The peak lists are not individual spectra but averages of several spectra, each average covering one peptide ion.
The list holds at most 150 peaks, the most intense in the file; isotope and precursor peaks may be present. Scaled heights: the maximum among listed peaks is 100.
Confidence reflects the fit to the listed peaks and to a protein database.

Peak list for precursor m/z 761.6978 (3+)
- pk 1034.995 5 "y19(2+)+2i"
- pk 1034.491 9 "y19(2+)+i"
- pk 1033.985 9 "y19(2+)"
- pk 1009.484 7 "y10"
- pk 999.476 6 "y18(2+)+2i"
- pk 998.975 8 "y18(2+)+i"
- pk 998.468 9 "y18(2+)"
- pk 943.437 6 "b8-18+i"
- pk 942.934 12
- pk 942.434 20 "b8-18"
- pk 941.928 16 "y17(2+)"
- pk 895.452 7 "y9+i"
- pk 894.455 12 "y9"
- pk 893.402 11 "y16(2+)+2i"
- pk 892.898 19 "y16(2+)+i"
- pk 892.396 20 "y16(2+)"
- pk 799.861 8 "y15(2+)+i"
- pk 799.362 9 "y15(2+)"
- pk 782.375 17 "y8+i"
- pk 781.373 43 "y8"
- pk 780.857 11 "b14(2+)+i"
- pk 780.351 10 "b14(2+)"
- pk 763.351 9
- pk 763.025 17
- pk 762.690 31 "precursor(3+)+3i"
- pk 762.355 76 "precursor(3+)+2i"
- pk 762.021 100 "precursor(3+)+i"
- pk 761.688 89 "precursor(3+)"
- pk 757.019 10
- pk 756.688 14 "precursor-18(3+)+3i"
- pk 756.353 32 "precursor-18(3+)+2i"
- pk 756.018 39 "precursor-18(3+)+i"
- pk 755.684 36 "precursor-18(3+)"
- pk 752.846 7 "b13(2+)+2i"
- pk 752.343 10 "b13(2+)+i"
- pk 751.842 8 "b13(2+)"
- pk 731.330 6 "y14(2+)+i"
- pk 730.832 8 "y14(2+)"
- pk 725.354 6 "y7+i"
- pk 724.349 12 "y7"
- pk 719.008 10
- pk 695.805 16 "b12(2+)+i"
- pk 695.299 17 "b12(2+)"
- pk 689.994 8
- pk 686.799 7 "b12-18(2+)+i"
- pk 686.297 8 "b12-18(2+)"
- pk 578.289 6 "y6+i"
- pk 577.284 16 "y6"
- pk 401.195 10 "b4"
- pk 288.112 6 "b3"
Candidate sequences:
1. ESALVWHHQDADLGFGSSQAK - confident, 99%
Modifications: none
Calculated monoisotopic mass: 2282.0716 Da
Intensity explained: 93%
Bond coverage: 11 of 20
Residues whose order the peaks leave open: E1-S2, H8-A11, G16-K21

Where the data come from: Sample: Zea mays. Fragment ions were generated by CID.